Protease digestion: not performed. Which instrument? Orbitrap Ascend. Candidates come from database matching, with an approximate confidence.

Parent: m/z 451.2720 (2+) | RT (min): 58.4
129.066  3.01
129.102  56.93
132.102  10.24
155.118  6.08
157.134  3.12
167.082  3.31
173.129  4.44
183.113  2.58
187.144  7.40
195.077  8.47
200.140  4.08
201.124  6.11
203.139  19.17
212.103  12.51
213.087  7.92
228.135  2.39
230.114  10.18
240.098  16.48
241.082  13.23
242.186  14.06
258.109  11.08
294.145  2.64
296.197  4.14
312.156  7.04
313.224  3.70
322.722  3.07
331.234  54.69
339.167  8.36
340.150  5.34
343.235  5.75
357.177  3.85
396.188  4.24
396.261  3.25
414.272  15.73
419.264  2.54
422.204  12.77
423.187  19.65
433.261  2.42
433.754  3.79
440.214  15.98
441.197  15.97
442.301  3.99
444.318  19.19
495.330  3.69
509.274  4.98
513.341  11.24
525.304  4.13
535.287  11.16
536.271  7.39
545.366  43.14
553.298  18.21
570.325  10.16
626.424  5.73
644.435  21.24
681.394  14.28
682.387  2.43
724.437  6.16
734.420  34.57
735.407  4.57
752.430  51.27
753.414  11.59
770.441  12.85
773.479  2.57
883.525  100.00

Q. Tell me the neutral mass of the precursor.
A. Subtract 1.00728 from the m/z and multiply the result by 2: 900.529 Da.

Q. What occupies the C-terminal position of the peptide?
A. Leucine or isoleucine (L/I)

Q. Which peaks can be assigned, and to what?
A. {"y1+": 132.102, "internal VT-CO": 173.129, "internal VT-H2O": 183.113, "internal KA": 200.140, "internal VT": 201.124, "y2+": 203.139, "a2+": 230.114, "b2-H2O+": 240.098, "b2-NH3+": 241.082, "internal IK": 242.186, "b2+": 258.109, "y3-H2O+": 313.224, "y6++": 322.722, "y3+": 331.234, "b3-H2O+": 339.167, "b3-NH3+": 340.150, "internal TIK": 343.235, "b3+": 357.177, "internal TIKA": 414.272, "b4-H2O+": 440.214, "b4-NH3+": 441.197, "internal VTIK": 442.301, "y4+": 444.318, "y5+": 545.366, "b5-H2O+": 553.298, "y6-H2O+": 626.424, "y6+": 644.435, "b6-H2O+": 681.394, "b7-H2O+": 752.430, "b7-NH3+": 753.414, "b7+": 770.441, "y7+": 773.479}

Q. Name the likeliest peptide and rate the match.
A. QEVTIKAL 0.99